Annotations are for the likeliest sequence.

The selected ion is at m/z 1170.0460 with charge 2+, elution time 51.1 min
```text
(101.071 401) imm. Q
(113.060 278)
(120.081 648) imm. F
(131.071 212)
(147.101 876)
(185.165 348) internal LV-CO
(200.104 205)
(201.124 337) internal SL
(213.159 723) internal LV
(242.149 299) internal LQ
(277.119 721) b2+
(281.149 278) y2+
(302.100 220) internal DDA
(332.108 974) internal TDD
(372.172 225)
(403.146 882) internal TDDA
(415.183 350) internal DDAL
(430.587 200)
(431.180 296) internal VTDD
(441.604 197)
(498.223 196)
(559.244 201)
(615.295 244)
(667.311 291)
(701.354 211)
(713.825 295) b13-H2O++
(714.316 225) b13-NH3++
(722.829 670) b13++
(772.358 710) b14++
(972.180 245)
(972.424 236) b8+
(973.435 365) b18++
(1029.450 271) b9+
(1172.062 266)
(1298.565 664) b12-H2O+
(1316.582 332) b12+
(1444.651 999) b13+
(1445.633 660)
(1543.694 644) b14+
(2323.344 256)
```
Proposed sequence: FEVGLHEC[Carbamidomethyl]GSSLQVTDDALVY
Certainty: fairly high
Modifications: carbamidomethylation on C8
Calculated mass: 2338.0787 Da
Explained intensity: 71%
Backbone bonds with an ion: 8 of 20

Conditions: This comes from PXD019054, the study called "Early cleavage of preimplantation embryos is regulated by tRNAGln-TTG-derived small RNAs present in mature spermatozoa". Origin (species): Sus scrofa domesticus. The study asks which proteins in porcine oocytes bind sperm-derived tRNA-Gln-TTG-derived small RNAs, which affect early cleavage of preimplantation embryos. Biotinylated RNAs (scrambled control, Gln-TTG tsRNAs, antisense) were used as baits in RNA pull-downs from pooled mature oocyte lysate, and bound proteins were identified by LC-MS/MS. The sample: material: mature oocyte lysate; extract: RNA pull-down eluate. Proteolytic enzyme: trypsin. Instrument | Q Exactive HF.